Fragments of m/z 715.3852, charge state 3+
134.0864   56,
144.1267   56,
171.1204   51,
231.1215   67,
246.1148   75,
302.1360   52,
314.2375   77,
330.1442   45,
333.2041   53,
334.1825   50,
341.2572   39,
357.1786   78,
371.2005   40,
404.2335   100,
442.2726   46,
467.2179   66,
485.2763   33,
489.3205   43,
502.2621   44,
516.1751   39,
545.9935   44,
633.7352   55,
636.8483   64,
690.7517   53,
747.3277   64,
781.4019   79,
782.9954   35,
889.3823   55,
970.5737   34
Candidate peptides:
  IGAEVLGVSVDSEFSHLAWK [60%]
Interpreted peaks: 404.23 (y3), 781.40 (y14(2+)), 333.20 (y2), 371.20 (b4)

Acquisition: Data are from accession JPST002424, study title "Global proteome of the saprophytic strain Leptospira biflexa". The peptides result from digestion with trypsin. Which instrument? Q Exactive.